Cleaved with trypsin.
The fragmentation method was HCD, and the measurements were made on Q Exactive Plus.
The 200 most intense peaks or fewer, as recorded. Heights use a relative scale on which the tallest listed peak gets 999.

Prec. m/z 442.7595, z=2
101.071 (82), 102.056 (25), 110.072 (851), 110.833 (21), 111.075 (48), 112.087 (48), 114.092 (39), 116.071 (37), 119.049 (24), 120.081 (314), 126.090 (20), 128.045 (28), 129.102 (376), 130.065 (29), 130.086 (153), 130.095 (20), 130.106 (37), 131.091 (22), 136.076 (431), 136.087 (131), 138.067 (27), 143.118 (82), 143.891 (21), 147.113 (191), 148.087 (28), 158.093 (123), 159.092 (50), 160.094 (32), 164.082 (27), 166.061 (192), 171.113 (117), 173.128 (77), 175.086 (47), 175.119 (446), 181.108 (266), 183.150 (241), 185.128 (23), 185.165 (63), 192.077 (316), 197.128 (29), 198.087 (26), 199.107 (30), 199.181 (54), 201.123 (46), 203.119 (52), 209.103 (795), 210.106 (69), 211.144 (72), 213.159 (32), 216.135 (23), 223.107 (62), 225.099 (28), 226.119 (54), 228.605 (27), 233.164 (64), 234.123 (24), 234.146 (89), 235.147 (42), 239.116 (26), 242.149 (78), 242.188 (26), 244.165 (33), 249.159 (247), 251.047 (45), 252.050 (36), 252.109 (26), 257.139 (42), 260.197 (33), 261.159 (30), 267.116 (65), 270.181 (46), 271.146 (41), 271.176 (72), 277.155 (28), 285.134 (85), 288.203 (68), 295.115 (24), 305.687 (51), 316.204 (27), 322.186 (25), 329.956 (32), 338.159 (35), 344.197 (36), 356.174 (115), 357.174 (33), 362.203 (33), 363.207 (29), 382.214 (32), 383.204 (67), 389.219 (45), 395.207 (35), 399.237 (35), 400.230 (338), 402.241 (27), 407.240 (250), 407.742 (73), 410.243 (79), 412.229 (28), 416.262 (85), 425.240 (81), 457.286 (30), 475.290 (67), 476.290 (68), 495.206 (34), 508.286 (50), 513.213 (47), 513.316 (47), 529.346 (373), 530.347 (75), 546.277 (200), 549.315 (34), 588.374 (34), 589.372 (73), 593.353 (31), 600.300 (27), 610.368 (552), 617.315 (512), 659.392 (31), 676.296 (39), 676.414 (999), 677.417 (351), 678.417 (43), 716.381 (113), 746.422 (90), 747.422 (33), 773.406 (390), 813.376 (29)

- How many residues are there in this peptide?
  It has 7 residues.

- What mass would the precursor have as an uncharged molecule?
  The m/z less the proton mass (1.00728), all multiplied by 2, is 883.504 Da.

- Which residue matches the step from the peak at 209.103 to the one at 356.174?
  The difference is 147.071, which corresponds to phenylalanine (F), residue mass 147.068.

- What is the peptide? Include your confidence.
  AHFLQLR
Probability: 99%
Alternative assignments: none

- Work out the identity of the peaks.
  * 676.414 = y5
* 110.072 = H immonium
* 209.103 = b2
* 175.119 = y1
* 529.346 = y4
* 677.417 = y5 isotope
* 120.081 = F immonium
* 181.108 = a2
* 407.240 = y6^2+
* 158.093 = y1-NH3
* 356.174 = b3
* 416.262 = y3
* 101.071 = Q immonium
* 530.347 = y4 isotope
* 407.742 = y6^2+ isotope
* 271.176 = y2-NH3
* 210.106 = b2 isotope
* 288.203 = y2
* 111.075 = H immonium isotope
* 112.087 = R-NH3 immonium
* 389.219 = int. FLQ
* 678.417 = y5 2nd isotope
* 338.159 = b3-H2O
* 399.237 = y3-NH3
* 357.174 = b3 isotope
* 659.392 = y5-NH3

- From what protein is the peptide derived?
  Ribosomal oxygenase 2 (RIOX2, Q8IUF8), residues 119 to 125.